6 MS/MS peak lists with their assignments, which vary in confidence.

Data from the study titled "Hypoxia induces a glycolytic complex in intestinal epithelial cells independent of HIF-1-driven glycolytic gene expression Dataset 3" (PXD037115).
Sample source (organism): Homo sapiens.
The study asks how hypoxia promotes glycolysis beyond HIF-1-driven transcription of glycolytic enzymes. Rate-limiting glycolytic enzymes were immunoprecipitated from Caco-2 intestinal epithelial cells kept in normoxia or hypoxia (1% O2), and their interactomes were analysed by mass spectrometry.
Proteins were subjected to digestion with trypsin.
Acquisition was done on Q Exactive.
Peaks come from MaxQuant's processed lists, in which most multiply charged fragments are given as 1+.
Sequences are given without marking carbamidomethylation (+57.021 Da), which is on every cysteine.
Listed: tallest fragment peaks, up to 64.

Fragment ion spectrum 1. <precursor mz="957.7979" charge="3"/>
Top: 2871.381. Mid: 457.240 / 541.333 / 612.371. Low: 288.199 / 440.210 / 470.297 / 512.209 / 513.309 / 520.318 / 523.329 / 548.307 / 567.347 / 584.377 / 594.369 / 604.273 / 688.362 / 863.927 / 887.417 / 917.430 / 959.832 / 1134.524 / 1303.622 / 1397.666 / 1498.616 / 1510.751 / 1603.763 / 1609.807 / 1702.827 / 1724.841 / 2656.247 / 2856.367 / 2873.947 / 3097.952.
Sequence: TLGLYGKDQQEAALVDMVNDGVEDLR plus a sodium ion in place of a proton (+21.982 Da), site not determined (prob. 0.40)
Peak labels: 288.199 -> y2; 548.307 -> b5; 688.362 -> y6; 917.430 -> y8; 1397.666 -> b13; 1510.751 -> b14; 1609.807 -> b15; 1724.841 -> b16; 2871.381 -> precursor

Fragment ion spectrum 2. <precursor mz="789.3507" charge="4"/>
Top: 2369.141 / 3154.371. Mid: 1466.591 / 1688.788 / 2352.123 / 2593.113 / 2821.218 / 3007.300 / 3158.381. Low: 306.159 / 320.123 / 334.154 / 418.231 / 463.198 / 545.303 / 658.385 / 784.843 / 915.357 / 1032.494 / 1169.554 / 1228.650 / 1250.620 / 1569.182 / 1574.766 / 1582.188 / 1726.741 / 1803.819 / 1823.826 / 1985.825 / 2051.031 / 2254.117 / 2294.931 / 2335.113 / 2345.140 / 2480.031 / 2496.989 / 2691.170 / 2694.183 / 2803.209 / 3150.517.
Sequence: FWEVISDEHGIDPTGTYHGDSDLQLER, carrying a calcium ion in place of two protons (+37.947 Da) at an undetermined site (prob. 0.40)
Peak labels: 306.159 -> a2; 334.154 -> b2; 463.198 -> b3; 545.303 -> y4; 658.385 -> y5; 784.843 -> precursor-H2O 4+; 1032.494 -> y9; 1169.554 -> y10; 1466.591 -> b12; 1688.788 -> y15; 1803.819 -> y16; 1985.825 -> b17; 2294.931 -> b20; 2480.031 -> y22; 2496.989 -> b22; 2593.113 -> y23; 2803.209 -> y25-H2O; 2821.218 -> y25; 3007.300 -> y26; 3154.371 -> precursor

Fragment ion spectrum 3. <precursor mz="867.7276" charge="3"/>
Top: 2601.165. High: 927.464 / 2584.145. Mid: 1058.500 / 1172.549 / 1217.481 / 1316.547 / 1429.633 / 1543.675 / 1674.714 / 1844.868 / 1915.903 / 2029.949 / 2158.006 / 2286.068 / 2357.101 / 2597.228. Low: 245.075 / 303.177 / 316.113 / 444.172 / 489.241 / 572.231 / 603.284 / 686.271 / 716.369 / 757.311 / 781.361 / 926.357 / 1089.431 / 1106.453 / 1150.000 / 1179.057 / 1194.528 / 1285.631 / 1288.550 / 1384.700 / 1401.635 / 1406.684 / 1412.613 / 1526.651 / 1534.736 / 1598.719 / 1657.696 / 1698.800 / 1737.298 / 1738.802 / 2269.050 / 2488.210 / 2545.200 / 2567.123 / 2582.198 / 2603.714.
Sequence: SLDLFNCEVTNLNDYRESVFK + a potassium ion in place of a proton (+37.956 Da) (site open) (prob. 0.40)
Peak labels: 1406.684 -> b12; 2286.068 -> y18; 2601.165 -> precursor

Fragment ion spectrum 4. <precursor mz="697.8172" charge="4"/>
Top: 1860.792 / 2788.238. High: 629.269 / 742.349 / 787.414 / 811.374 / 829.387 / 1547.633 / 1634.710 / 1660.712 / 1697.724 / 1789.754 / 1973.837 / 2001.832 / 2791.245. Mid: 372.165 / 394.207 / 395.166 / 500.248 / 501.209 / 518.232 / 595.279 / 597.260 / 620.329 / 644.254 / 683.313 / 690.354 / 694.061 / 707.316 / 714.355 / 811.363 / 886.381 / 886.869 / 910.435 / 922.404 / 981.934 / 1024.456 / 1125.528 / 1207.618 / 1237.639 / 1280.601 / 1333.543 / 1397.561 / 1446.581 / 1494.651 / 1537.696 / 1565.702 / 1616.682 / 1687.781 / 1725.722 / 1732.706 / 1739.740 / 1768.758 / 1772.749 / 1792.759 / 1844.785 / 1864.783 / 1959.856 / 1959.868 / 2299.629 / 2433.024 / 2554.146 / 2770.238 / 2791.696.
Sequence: no confident match

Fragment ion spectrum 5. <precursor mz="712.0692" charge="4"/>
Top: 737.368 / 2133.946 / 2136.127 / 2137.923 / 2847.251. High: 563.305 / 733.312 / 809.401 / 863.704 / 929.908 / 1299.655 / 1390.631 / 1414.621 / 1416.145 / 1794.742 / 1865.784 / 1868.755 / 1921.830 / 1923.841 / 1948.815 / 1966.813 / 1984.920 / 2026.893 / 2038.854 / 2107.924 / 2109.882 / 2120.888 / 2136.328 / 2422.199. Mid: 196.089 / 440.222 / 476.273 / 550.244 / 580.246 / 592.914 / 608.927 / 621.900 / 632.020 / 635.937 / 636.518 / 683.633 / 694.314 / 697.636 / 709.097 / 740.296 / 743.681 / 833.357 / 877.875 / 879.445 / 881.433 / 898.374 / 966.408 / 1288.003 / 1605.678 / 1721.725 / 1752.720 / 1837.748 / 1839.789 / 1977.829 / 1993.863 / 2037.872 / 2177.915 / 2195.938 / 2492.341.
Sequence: EKLCYVALDFEQEMATAASSSSLEK plus a calcium ion in place of two protons (+37.947 Da), site not determined (prob. 0.40)
Peak labels: 440.222 -> y9 2+; 476.273 -> y4; 563.305 -> y5; 737.368 -> y7; 879.445 -> y9; 1794.742 -> b14; 1865.784 -> b15; 1868.755 -> y17; 1948.815 -> b16-H2O; 1966.813 -> b16; 2037.872 -> b17; 2133.946 -> y20-H2O; 2177.915 -> b19-H2O; 2195.938 -> b19

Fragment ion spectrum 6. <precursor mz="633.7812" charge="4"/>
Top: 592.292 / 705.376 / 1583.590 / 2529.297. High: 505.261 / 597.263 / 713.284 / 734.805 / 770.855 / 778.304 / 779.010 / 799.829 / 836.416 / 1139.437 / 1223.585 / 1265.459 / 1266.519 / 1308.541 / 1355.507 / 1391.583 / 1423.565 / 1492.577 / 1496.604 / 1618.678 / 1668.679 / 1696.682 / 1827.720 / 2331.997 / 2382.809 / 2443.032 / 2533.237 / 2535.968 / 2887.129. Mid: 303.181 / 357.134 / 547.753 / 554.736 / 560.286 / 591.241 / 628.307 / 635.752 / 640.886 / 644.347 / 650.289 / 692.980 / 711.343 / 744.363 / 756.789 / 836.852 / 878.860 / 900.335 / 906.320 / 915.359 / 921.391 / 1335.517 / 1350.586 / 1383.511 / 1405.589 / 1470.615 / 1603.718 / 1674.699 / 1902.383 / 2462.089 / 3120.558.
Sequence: AEGSDVANAVLDGADCIMLSGETAK and a potassium ion in place of a proton (+37.956 Da), position not fixed by the fragments (prob. 0.40)
Peak labels: 505.261 -> y5; 592.292 -> y6; 705.376 -> y7; 836.416 -> y8; 1308.541 -> b14; 1423.565 -> b15; 1583.590 -> b16; 1618.678 -> y15; 1668.679 -> a17; 1696.682 -> b17; 1827.720 -> b18; 2331.997 -> y23; 2443.032 -> y24-H2O